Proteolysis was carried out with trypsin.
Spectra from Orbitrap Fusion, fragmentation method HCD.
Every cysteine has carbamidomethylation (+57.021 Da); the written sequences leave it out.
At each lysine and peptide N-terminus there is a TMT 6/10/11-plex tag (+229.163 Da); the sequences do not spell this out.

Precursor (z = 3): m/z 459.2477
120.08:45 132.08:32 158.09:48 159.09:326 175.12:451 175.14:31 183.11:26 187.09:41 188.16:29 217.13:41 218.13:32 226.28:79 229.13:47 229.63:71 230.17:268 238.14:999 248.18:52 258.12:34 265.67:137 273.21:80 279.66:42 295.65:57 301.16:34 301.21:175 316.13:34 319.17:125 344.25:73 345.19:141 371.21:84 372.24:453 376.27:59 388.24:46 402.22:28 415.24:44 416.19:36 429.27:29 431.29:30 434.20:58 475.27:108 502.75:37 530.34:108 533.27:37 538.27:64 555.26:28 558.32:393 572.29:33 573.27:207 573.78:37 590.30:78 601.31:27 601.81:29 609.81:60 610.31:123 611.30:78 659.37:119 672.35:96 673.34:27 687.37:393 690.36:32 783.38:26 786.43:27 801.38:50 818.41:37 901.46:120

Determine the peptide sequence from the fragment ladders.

The precursor has m/z 459.2477 and charge 3+, which gives a neutral mass of 1374.721 Da.

With water plus a proton (19.018) as the starting point, the y ladder from the C-terminus reads:
y1 175.12: +156.10 = R
y3 388.24: +213.12 = a gap that could be G + R, or N + V
y4 475.27: +87.03 = S
y5 590.30: +115.03 = D
y7 818.41: +228.11 = a gap that could be D + L/I, or E + V, or M + P
MH+ - last y ion: 557.32 = an unassigned stretch

b ladder, read from the N-terminal end, beginning with a proton (1.007):
b1 301.21: +300.20 = A with the terminal +229.16
b2 372.24: +71.03 = A
b3 558.32: +186.08 = W
b4 687.37: +129.05 = E
b5 786.43: +99.06 = V
b6 901.46: +115.03 = D

Combined: AAWEVDS[213.12]R. These steps give only the mass of each gap.

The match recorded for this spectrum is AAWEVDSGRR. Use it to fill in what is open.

213.12: GR, 213.123 by calculation
Whole peptide: calculated 1374.721 Da, measured 1374.721.

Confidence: very high, 99%
Fragment ions: 175.12 -> y1; 388.24 -> y3; 475.27 -> y4; 238.14 -> y4++; 590.30 -> y5; 295.65 -> y5++; 345.19 -> y6++; 818.41 -> y7; 502.75 -> y8++; 538.27 -> y9++; 301.21 -> b1; 372.24 -> b2; 558.32 -> b3; 687.37 -> b4; 786.43 -> b5; 901.46 -> b6; 601.31 -> b9++; 158.09 -> y1-NH3; 371.21 -> y3-NH3; 229.13 -> y4-H2O++; 229.63 -> y4-NH3++; 572.29 -> y5-H2O; 573.27 -> y5-NH3; 672.35 -> y6-NH3; 801.38 -> y7-NH3; 273.21 -> a1; 344.25 -> a2; 659.37 -> a4; 258.12 -> int. AW; 301.16 -> int. SGR; 316.13 -> int. WE; 416.19 -> int. DSGR; 159.09 -> Imm-W; 230.17 -> intact tag; 601.81 -> b9++ isotope